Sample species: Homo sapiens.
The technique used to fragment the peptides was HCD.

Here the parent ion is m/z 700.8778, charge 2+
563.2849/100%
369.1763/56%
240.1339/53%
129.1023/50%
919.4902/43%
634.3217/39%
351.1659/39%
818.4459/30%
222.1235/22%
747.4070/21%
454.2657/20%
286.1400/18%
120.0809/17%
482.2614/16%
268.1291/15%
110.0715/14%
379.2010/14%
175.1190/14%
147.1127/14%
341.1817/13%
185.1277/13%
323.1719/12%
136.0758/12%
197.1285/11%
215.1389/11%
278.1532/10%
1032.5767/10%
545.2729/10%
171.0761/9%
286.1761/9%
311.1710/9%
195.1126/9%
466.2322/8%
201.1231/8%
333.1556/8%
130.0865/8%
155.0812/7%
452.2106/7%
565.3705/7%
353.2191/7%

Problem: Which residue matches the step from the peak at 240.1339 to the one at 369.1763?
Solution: The step is 129.0424; glutamate (E) has residue mass 129.0426 and matches it.

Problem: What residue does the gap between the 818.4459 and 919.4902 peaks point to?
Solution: The gap equals 101.0443 and corresponds to threonine (T), which has a residue mass of 101.0477.

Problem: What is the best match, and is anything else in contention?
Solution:
  [Gln->pyro-Glu]-QKEITALAPSTMK (secure, 99%)

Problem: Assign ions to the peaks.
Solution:
129.1023  y1-H2O
130.0865  y1-NH3
147.1127  y1
185.1277  internal AL
197.1285  internal IT-H2O
215.1389  internal IT
222.1235  b2-H2O
240.1339  b2
268.1291  internal PST-H2O
278.1532  y2
286.1400  internal PST
286.1761  internal ITA
341.1817  a3
351.1659  b3-H2O
353.2191  internal ALAP
369.1763  b3
379.2010  y3
454.2657  a4
466.2322  y4
482.2614  b4
545.2729  y5-H2O
563.2849  y5
634.3217  y6
747.4070  y7
818.4459  y8
919.4902  y9
1032.5767  y10

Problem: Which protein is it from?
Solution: Actin, cytoplasmic 2 (ACTG1, P63261), residues 314 to 326; the same sequence is also encoded elsewhere (other genes: 5).

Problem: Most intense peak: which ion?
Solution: Assignment for m/z 563.2849: y5, i.e. the last 5 residues (PSTMK), charge 1+.